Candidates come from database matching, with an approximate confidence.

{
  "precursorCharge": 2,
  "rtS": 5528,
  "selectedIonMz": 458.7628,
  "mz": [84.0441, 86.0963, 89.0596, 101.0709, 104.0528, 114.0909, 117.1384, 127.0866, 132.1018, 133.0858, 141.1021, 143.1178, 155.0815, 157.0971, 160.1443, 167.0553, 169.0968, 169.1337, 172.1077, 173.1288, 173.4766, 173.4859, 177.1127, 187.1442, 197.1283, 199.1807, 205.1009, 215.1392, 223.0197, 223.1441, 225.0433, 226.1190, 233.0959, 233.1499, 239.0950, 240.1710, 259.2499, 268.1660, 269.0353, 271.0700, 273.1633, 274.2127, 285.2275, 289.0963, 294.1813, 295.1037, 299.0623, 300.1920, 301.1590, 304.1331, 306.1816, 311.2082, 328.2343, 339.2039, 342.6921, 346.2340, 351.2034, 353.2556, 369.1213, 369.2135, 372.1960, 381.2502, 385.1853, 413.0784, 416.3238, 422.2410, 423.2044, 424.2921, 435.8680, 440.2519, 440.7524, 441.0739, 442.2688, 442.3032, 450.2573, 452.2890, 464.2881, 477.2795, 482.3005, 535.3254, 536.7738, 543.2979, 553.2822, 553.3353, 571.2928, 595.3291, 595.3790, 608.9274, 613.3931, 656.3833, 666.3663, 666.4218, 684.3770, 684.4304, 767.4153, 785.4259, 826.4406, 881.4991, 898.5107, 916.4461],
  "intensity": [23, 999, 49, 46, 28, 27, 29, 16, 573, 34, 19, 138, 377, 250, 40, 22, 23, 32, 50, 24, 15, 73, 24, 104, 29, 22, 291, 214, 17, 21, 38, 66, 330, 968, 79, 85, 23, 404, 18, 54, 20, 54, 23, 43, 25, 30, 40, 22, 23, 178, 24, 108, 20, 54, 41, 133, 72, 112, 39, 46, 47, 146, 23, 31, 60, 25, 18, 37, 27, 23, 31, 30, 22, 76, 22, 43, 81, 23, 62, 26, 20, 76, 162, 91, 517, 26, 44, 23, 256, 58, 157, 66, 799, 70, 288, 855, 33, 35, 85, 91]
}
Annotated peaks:
132.1018,y1
233.1499,y2
346.2340,y3
613.3931,y6
684.4304,y7
233.0959,b2
304.1331,b3
571.2928,b6
684.3770,b7
785.4259,b8
114.0909,y1-H2O
215.1392,y2-H2O
595.3790,y6-H2O
666.4218,y7-H2O
553.2822,b6-H2O
666.3663,b7-H2O
767.4153,b8-H2O
205.1009,a2
543.2979,a6
656.3833,a7
127.0866,internal PG-CO
141.1021,internal AP-CO
155.0815,internal PG
169.0968,internal AP
226.1190,internal APG
268.1660,internal PGL
339.2039,internal APGL
381.2502,internal PGLI
482.3005,internal PGLIT
86.0963,L/I immonium
104.0528,M immonium
Best match: TMAPGLITL
Probability correct: 0.95
Lower-ranked matches: none
PTMs: none
Calculated mass: 915.5099 Da
Error: +1.2 ppm
Matched intensity: 73%
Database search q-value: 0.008
Taxon: Homo sapiens
Observed mass: 915.511 Da
Residues the ladder does not order: T1-M2, P4-L6

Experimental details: The analysed material came from Homo sapiens. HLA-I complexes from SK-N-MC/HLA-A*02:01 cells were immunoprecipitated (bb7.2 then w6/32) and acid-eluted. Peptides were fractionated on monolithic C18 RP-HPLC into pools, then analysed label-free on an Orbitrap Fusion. Recorded for this sample: run type: fraction series; strain: SK-N-MC expressing HLA-A*02:01; material: cells; health: Ewing sarcoma; treatment: untreated; extract: HLA class I peptides (bb7.2 immunoprecipitation); fraction: 9. These peptides were analyzed without prior protease digestion. The peptides were measured on Orbitrap Fusion.